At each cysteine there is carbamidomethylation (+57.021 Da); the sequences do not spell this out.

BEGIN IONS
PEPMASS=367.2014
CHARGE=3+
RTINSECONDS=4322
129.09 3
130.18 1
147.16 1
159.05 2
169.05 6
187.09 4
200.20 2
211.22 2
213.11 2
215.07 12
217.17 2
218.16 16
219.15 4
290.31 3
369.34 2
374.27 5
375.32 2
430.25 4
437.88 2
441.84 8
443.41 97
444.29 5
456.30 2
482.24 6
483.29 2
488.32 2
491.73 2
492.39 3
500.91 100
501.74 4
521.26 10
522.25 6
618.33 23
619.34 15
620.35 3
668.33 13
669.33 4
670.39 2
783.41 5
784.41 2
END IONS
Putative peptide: VDWLRPDAK (0.99)
Mods: none
Monoisotopic mass: 1098.5822 Da
Precursor mass error: +0.2 ppm
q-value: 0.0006
Protein match: S-adenosylmethionine synthase (metK, Q6MPK2)
Residues: 158-166
Organism: Bdellovibrio bacteriovorus
Order not shown by the fragments: W3-R5, P6-D7
Fragment annotation: 129.09 y1-H2O+, 147.16 y1+, 159.05 immonium W, 187.09 a2+, 200.20 y2-H2O+, 215.07 b2+, 218.16 y2+, 430.25 y4+, 441.84 b7++, 443.41 y7++, 500.91 y8++

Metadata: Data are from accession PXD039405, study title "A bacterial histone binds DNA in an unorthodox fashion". Sample conditions: organism: Bdellovibrio bacteriovorus; material: cells; extract: sucrose gradient top fraction (soluble cytosolic proteins); method: LTQ Orbitrap Velos, CID, 120 min stepped gradient. Proteolytic enzyme: trypsin. These are CID spectra. Fragments were measured at unit resolution, so match them within 0.5 m/z.